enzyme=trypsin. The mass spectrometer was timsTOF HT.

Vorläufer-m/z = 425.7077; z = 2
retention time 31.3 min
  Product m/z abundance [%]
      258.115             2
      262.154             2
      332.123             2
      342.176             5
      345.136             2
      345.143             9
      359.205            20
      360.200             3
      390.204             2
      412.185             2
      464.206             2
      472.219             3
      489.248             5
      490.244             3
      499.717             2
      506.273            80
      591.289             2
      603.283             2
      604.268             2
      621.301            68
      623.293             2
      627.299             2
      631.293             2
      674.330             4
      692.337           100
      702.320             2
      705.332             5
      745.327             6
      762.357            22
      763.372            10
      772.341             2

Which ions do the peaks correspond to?
692.34 y(6); 506.27 y(4); 621.30 y(5); 359.21 y(3); 763.37 y(7); 345.14 b(4); 342.18 y(3)-NH3; 489.25 y(4)-NH3; 674.33 y(6)-H2O; 604.27 y(5)-NH3; 262.15 y(2); 603.28 y(5)-H2O

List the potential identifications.
SAADFPSR
Estimated confidence: 0.99
Next best: none

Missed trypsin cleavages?
No, none.